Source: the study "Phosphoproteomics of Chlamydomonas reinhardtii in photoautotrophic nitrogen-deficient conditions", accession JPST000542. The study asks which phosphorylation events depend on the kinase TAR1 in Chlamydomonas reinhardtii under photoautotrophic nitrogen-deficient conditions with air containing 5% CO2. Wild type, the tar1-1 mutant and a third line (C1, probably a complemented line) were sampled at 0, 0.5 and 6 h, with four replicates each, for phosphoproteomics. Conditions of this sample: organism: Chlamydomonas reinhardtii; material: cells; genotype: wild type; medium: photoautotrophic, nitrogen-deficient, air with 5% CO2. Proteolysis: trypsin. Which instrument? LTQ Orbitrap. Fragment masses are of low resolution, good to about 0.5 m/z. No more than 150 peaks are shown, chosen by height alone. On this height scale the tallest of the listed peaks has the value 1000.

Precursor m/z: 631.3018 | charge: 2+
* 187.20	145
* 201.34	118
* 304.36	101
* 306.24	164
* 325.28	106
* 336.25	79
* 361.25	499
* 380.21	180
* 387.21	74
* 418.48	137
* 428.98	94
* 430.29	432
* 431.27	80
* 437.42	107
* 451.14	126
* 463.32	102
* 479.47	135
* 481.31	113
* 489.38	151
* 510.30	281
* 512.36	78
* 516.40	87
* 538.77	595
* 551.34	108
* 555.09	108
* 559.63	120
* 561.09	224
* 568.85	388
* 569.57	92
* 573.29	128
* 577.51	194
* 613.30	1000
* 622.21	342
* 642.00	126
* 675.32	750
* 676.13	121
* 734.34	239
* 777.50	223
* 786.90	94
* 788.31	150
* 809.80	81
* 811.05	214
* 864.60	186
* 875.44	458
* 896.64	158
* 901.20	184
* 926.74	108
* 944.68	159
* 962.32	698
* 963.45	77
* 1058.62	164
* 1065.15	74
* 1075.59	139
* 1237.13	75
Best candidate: SVLSSLFS(ph)WR (99%)
PTMs: phosphorylation on S8
Precursor error: -1.1 ppm
Intensity explained: 43%
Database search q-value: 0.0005
Precursor neutral mass: 1260.589 Da
Fragment matches: b2 (187.20) | y2 (361.25) | b4 (387.21) | y3-H3PO4 (430.29) | y3-H3PO4 13C (431.27) | y8-H3PO4++ (489.38) | precursor-H2O++ (622.21) | y4 (675.32) | y4 13C (676.13) | b7 (734.34) | y6-H3PO4 (777.50) | y5 (788.31) | y7-H3PO4 (864.60) | y6 (875.44) | y7 (962.32) | y7 13C (963.45) | y8 (1075.59)